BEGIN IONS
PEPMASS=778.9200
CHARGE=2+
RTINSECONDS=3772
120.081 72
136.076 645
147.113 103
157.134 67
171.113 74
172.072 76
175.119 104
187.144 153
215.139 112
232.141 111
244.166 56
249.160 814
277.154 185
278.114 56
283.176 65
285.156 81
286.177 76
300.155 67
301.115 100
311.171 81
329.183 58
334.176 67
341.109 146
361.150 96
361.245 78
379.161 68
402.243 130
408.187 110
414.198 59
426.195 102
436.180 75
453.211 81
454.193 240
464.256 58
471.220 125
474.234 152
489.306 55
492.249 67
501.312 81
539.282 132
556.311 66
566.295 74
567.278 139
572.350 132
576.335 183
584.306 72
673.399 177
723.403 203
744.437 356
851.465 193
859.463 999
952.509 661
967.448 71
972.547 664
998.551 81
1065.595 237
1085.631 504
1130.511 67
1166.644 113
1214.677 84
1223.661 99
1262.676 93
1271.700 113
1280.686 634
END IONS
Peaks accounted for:
147.113 → y1 +K
361.245 → y3 +TI
489.306 → y4 +Q
576.335 → y5 +S
723.403 → y6 +F
851.465 → y7 +Q
952.509 → y8 +T
1065.595 → y9 +I
1166.644 → y10 +T
1223.661 → y11 +G
1280.686 → y12 +G
277.154 → b2 +LY
334.176 → b3 +G
492.249 → b5 +GT
1262.676 → y12-H2O
474.234 → b5-H2O
249.160 → a2
187.144 → internal TI-CO
215.139 → internal TI
278.114 → internal YGG
329.183 → internal GGTI
379.161 → internal YGGT
120.081 → immonium F
136.076 → immonium Y
Rank 1: LYGGTITQFSQTIK
Certainty: firm
Alternatives: none close
Mods: none; Calculated mass: 1555.8246 Da; Matched intensity: 46%; Source protein: O-acetylhomoserine sulfhydrolase (Pden_1933, A1B3D2); Residues: 110-123; Neutral mass: 1555.825 Da; Residues the ladder does not order: L1-Y2, T12-I13
Another precursor seems to contribute: LGNGELIDATAVNIR, charge 2, m/z 778.42; its peaks: b2 171.113, y1 175.119, b3 285.156, b5 471.220, y4 501.312, y5 572.350, b6 584.306, y6 673.399, y7 744.437, y8 859.463, y9 972.547, y10 1085.631, y11 1214.677, y12 1271.700

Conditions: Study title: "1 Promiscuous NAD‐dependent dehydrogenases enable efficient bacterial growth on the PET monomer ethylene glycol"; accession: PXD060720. Material from Paracoccus denitrificans SD1 was analysed. Recorded for this sample: material: cells. The proteins underwent trypsin digestion. Fragmentation by HCD; spectra measured on Orbitrap Exploris 480.